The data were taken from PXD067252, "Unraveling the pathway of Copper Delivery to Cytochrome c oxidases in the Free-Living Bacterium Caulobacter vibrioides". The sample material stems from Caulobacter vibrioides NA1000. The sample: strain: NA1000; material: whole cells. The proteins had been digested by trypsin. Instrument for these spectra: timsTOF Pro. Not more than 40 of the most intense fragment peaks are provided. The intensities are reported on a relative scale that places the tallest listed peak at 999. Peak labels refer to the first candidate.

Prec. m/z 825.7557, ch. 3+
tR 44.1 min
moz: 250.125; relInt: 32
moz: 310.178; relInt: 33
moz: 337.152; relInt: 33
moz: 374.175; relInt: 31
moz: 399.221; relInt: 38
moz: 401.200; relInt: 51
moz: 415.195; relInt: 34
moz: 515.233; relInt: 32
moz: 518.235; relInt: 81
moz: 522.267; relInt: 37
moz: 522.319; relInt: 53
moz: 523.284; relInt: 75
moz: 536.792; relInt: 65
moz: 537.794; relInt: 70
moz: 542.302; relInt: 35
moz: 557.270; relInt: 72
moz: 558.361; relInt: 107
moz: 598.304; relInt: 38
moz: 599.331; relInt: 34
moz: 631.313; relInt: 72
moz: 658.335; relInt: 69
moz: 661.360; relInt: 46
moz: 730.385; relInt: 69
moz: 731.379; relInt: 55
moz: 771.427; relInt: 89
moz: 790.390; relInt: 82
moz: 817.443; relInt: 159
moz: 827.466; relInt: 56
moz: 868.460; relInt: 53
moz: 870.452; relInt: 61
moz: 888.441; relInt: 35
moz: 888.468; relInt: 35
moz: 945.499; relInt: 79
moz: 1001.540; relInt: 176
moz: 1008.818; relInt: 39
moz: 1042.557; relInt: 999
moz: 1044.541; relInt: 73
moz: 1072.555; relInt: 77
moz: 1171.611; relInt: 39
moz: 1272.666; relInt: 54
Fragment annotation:
mz,ion
558.361,y5
817.443,y8
888.468,y9
945.499,y10
1042.557,y11
1171.611,y12
1272.666,y13
518.235,b5
631.313,b6
730.385,b7
888.441,b9
1001.540,b10
1072.555,b11
870.452,b9-H2O
Possible identities:
* MVTGELVSAIAMTEPGAGSDLQGIK: 99%
PTMs: none; Monoisotopic mass: 2474.2397 Da; Precursor mass error: +2.3 ppm; Explained intensity: 61%; Bond coverage: 13 of 24; From protein: Acyl-[acyl-carrier-protein] dehydrogenase MbtN (CCNA_00077, A0A0H3C2N9); Residues: 122-146; Organism: Caulobacter vibrioides; Residues the ladder does not order: M1-E5, S8-A9, G18-D20, L21-K25